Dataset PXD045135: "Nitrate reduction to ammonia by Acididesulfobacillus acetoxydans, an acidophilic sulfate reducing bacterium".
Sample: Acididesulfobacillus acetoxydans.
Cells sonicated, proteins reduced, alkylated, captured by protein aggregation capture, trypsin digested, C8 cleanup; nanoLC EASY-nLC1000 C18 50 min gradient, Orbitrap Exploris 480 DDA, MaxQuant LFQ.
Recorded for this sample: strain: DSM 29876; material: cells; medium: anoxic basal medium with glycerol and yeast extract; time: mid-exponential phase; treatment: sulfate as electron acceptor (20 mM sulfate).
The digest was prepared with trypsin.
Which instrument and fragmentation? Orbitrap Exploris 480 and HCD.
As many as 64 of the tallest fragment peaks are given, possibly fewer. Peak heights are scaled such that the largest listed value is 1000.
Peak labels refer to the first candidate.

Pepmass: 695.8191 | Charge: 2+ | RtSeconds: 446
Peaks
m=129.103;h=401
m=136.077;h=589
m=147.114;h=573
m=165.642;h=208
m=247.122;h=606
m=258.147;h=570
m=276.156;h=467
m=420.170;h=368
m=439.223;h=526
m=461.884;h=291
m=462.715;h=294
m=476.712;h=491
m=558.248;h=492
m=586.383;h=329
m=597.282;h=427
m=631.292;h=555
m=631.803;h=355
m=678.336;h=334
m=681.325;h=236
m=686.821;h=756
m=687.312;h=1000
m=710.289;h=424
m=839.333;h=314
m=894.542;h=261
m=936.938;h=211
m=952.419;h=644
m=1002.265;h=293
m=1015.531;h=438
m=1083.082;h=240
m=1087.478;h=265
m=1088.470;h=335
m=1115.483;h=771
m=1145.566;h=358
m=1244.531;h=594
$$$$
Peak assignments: 147.11 y1 +K; 276.16 y2 +E; 439.22 y3 +Y; 631.29 y10 2+; 710.29 b6; 839.33 b7 +E; 420.17 b7 2+; 952.42 b8 +L; 476.71 b8 2+; 1115.48 b9 +Y; 558.25 b9 2+; 1244.53 b10 +E; 129.10 y1-H2O; 258.15 y2-H2O; 686.82 precursor-H2O 2+; 687.31 precursor-NH3 2+; 136.08 imm. Y
Ranked matches:
#1 EDRHGDELYEK, confident
Modifications: none | Theoretical neutral mass: 1389.6161 Da | Mass error: +5.4 ppm | Explained intensity: 64% | Backbone bonds with an ion: 6 of 10 | Protein's organism: Acididesulfobacillus acetoxydans | Neutral mass: 1389.624 Da | Order taken from the database: D2-D6